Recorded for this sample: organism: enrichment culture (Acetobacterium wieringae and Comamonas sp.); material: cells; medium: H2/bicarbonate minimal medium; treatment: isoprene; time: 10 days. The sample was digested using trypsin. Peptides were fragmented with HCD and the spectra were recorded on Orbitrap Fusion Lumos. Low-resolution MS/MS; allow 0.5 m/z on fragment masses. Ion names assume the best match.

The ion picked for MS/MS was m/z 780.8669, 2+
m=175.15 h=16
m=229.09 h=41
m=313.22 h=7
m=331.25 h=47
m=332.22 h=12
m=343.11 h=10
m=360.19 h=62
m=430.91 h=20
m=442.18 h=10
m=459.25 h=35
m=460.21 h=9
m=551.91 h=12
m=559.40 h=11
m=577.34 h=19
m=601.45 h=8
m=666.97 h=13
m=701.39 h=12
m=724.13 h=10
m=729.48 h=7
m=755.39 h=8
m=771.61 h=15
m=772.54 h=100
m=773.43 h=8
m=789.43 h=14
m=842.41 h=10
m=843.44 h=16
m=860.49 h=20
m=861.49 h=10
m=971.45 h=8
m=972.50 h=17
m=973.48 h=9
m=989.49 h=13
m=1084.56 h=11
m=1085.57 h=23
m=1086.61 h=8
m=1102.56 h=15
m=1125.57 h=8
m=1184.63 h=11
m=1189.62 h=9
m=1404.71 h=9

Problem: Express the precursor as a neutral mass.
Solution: Applying (m/z − 1.00728) × 2 yields 1559.719 Da.

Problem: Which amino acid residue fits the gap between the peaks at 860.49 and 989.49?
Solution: The distance between the peaks is 129.00, which fits the residue mass of glutamate (E), 129.04.

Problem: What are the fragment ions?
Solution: [(175.15, "y1"), (229.09, "b2"), (313.22, "y2-18"), (331.25, "y2"), (343.11, "b3-17"), (360.19, "b3"), (430.91, "y7^2"), (442.18, "b4-17"), (459.25, "b4"), (460.21, "b4 M+1"), (551.91, "y9^2"), (559.40, "y4-18"), (577.34, "y4"), (601.45, "y10^2"), (666.97, "y11^2"), (701.39, "b6"), (724.13, "y12^2"), (755.39, "b7-17"), (789.43, "y6"), (842.41, "y7-18"), (843.44, "y7-17"), (860.49, "y7"), (861.49, "y7 M+1"), (971.45, "y8-18"), (972.50, "y8-17"), (973.48, "y8-17 M+1"), (989.49, "y8"), (1084.56, "y9-18"), (1085.57, "y9-17"), (1086.61, "y9-17 M+1"), (1102.56, "y9"), (1184.63, "y10-17")]

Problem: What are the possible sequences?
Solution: NNMVIEAPDMDRR (near certain)